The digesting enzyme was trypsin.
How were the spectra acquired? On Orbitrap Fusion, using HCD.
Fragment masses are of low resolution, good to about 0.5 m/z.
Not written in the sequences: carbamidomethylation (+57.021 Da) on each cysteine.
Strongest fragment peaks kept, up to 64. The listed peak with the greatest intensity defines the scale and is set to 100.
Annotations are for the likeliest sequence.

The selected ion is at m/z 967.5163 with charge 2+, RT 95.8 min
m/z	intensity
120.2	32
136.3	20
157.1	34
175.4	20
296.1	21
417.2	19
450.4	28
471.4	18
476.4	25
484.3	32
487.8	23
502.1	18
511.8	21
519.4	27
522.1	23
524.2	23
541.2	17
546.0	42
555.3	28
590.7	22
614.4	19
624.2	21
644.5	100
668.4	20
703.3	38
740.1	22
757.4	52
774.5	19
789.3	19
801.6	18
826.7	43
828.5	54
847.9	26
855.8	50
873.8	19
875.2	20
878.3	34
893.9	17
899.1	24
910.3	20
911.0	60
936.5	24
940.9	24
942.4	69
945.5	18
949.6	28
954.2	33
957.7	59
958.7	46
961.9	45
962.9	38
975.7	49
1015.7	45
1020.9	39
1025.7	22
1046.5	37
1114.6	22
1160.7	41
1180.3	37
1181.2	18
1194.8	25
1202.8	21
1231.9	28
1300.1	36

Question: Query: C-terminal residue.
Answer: Residue: arginine (R).

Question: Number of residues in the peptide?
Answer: Residue count: 20.

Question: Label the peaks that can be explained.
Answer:
175.4,y1+ +R
417.2,y4+ +NAG
644.5,y7+ +GGI
757.4,y8+ +I
828.5,y9+ +A
975.7,y10+ +F
1046.5,y11+ +A
1160.7,y12+ +N
1231.9,y13+ +A
703.3,b7+
774.5,b8+ +A
157.1,a2+ or y1-H2O+
120.2,imm. F

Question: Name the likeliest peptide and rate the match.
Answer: ALSFNGLANAFAIGGINAGR
Certainty: secure, 99%

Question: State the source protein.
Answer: MaoC family dehydratase (KEC54_21300, A0AAX3WCD1), residues 258 to 277; number of other genes with the same peptide: 2.

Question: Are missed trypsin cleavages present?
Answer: It has none.

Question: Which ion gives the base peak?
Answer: At m/z 644.5: y7+, corresponding to the last 7 residues (GGINAGR), charge 1+.